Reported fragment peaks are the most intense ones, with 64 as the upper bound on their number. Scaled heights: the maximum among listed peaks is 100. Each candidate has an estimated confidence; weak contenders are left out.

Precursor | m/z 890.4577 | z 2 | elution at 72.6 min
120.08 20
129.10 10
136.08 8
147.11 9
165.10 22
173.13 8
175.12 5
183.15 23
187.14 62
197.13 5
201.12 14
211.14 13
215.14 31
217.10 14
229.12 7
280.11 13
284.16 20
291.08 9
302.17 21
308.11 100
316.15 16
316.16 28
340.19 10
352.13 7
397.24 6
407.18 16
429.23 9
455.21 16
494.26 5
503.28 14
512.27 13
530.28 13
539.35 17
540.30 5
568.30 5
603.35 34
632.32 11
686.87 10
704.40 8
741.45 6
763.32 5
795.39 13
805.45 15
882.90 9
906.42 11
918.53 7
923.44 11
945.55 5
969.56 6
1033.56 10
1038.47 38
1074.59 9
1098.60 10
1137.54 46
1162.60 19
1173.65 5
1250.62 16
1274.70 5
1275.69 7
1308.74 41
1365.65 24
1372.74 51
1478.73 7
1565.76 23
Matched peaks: 147.11: y1 +K | 503.28: y4 +NLE | 632.32: y5 +E | 795.39: y6 +Y | 923.44: y7 +Q | 1038.47: y8 +D | 1137.54: y9 +V | 1250.62: y10 +I | 1365.65: y11 +D | 1478.73: y12 +L | 1565.76: y13 +S | 215.14: b2 +TL | 302.17: b3 +S | 530.28: b5 +LD | 129.10: y1-H2O | 906.42: y7-NH3 | 197.13: b2-H2O | 284.16: b3-H2O | 397.24: b4-H2O | 512.27: b5-H2O | 187.14: a2 | 316.15: SLD internal | 429.23: LSLD internal | 136.08: Imm-Y
Assignment: TLSLDIVDQYENLEK (confidence 99%)
Modifications: none | Source protein: Alanine--glyoxylate aminotransferase (LOC116301113, A0A6P8IH56) | Neutral mass: 1778.901 Da

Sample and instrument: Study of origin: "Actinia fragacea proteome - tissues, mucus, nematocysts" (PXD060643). The analysed material came from Actinia fragacea. Conditions of this sample: material: nematocysts; extract: SDT buffer protein extract, trypsin digest. The protein sample was treated with trypsin for digestion. Run on Q Exactive HF.